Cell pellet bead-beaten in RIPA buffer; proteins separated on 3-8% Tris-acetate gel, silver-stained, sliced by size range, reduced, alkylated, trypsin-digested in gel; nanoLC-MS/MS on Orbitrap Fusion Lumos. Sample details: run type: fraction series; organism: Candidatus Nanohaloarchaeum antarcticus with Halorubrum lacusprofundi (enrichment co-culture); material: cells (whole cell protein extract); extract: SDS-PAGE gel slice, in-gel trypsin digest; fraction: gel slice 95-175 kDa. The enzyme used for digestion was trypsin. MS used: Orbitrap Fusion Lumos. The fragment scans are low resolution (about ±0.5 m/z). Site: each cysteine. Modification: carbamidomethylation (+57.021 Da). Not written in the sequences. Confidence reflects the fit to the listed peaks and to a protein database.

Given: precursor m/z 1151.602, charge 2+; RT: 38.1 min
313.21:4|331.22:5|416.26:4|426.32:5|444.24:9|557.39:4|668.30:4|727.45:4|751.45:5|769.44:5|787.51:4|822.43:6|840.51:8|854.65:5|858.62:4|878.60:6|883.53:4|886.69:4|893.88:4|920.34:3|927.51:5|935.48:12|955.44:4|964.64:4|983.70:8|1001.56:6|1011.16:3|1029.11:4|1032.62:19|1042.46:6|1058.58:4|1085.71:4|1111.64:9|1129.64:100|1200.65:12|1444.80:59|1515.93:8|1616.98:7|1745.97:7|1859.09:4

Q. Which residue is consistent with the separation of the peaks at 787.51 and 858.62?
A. It works out to 71.11, which fits alanine (A) (residue mass 71.04).

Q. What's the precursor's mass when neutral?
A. First m/z − 1.00728, then × 2: 2301.189 Da.

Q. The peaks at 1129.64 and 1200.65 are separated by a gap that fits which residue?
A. The two peaks differ by 71.01; this matches alanine (A), residue mass 71.04.

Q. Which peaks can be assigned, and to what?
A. 878.60 -> y8 | 935.48 -> y9 +G | 1032.62 -> y10 +P | 1129.64 -> y11 +P | 1200.65 -> y12 +A | 1444.80 -> y14 +PF | 1515.93 -> y15 +A | 1616.98 -> y16 +T | 1745.97 -> y17 +E | 1859.09 -> y18 +I | 331.22 -> b4 | 444.24 -> b5 +I | 557.39 -> b6 +I | 787.51 -> b8 +ET | 858.62 -> b9 +A | 955.44 -> b10 +P | 1111.64 -> y11-18 | 313.21 -> b4-18 | 426.32 -> b5-18 | 668.30 -> b7-18 | 769.44 -> b8-18 | 840.51 -> b9-18 | 416.26 -> a5 | 927.51 -> a10

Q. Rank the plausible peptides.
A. TGTAIIETAPFAPPGPSGFTLEK
Certainty: 99%

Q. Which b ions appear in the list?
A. b4, b5, b6, b8, b9 and b10.

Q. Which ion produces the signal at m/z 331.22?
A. The signal at m/z 331.22 is annotated b4: the first 4 residues (TGTA), charge 1+.

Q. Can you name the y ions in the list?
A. y8, y9, y10, y11, y12, y14, y15, y16, y17 and y18.